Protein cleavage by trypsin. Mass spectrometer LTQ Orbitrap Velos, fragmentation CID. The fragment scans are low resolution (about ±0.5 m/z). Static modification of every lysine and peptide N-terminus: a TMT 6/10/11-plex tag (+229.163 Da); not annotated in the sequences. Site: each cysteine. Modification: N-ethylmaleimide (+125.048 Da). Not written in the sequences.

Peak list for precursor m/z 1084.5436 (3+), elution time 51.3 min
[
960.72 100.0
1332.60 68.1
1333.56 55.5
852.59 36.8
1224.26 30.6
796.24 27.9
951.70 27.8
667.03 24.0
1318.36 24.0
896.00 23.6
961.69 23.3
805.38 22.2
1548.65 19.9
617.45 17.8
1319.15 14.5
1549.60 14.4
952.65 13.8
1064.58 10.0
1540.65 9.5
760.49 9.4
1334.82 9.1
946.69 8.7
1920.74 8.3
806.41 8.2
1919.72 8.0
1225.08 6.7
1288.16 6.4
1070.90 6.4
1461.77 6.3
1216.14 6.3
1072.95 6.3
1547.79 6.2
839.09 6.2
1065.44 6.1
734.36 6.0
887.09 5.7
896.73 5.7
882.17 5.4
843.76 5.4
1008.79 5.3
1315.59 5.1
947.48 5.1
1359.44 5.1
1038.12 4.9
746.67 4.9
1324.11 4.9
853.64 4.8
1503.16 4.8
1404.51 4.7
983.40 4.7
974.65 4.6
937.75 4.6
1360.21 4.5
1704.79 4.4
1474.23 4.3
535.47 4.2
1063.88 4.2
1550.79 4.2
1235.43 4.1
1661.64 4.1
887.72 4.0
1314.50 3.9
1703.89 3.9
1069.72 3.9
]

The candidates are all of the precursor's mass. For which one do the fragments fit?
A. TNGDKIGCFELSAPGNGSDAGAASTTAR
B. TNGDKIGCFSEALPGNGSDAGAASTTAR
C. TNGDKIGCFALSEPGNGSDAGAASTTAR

C. In terms of matched b and y ions, the counts are 19 for A, 19 for B and 26 for C.

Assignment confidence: 99%
Matched peaks:
- 617.45: b4
- 667.03: y15++
- 734.36: y8
- 760.49: b9++
- 796.24: b10++
- 805.38: y9
- 806.41: y9 iso1
- 852.59: b11++
- 896.00: b12++
- 946.69: a5
- 951.70: b13-H2O++
- 960.72: b13++
- 1064.58: y12
- 1065.44: y12 iso1
- 1069.72: b6-H2O
- 1224.26: b19++
- 1235.43: y14
- 1288.16: b21++
- 1318.36: y24++
- 1332.60: y15
- 1333.56: y15 iso1
- 1359.44: b23++
- 1548.65: y17
- 1549.60: y17 iso1
- 1661.64: y18
- 1703.89: b11
- 1704.79: b11 iso1